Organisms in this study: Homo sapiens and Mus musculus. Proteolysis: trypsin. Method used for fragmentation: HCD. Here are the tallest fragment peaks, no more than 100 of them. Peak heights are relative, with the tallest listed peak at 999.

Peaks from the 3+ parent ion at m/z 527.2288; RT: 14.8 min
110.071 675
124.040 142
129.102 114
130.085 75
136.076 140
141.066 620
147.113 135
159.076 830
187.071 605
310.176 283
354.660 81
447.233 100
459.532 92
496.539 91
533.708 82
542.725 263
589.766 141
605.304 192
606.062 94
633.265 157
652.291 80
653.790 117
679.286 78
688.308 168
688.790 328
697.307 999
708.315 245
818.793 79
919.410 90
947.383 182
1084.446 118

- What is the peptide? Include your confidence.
  GESQRCPNCGTHYK (99%)

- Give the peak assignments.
  Imm-H = 110.071; y1-H2O = 129.102; y1-NH3 = 130.085; Imm-Y = 136.076; y1 = 147.113; a2 = 159.076; b2 = 187.071; y2 = 310.176; y6 2+ = 354.660; y3 = 447.233; y10 2+ = 589.766; y5 = 605.304; y11 2+ = 653.790; y12-H2O 2+ = 688.308; y12-NH3 2+ = 688.790; y12 2+ = 697.307; y6 = 708.315; y8 = 919.410

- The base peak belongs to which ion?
  It is y12 2+ at m/z 697.307: the last 12 residues (SQRCPNCGTHYK), charge 2+.

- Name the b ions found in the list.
  b2.